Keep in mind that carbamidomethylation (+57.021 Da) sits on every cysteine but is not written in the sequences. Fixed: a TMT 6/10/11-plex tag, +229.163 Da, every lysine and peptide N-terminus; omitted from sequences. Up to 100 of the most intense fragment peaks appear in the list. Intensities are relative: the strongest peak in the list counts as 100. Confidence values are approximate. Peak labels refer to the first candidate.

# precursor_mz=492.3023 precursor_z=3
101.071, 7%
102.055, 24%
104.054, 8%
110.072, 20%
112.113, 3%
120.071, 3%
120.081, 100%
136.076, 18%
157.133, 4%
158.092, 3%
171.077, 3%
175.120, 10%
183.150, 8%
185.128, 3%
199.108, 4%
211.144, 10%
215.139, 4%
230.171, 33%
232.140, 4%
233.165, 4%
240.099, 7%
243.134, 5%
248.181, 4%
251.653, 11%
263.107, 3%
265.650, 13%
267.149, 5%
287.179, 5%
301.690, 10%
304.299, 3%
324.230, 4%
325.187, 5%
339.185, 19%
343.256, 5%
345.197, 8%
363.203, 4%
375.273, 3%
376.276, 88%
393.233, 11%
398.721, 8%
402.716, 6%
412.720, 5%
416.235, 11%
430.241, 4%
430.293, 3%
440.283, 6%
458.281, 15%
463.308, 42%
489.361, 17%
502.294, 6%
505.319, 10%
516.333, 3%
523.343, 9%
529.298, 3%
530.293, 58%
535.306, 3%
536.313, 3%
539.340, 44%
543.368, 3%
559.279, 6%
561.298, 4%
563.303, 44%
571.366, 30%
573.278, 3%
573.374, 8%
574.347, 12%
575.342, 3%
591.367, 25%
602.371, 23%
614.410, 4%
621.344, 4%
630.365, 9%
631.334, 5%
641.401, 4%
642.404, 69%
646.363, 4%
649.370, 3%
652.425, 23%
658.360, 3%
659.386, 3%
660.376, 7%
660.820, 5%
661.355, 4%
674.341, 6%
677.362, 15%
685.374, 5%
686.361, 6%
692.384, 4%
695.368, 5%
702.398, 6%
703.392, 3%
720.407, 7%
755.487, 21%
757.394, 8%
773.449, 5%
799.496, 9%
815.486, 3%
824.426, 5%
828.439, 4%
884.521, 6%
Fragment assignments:
101.071  immonium Q
102.055  immonium E
230.171  whole tag
287.179  y3-H2O^2
345.197  b1
376.276  y1
458.281  b2
463.308  y2
543.368  a3
571.366  b3
591.367  y3
614.410  a4
642.404  b4
702.398  y4-H2O
720.407  y4
755.487  b5
815.486  y5-H2O
Putative peptide: DLLALEQSK
Chance of being right: 99%
Alternatives: none in contention
Mods: only the fixed ones
Molecular formula: C60[13C]8H117N13[15N]2O20
Theoretical neutral mass: 1473.8808 Da
Cleavages seen: 8 of 8
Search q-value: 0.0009
Protein's organism: Rattus norvegicus
Order not shown by the fragments: none

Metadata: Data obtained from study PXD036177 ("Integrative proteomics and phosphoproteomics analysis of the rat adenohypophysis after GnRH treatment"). Species: Rattus norvegicus. The sample: material: adenohypophysis; multiplexed conditions: negative control and GnRH (gonadorelin) treated. Digestion protease: trypsin. Instrument used: Q Exactive HF. Fragmentation used: HCD.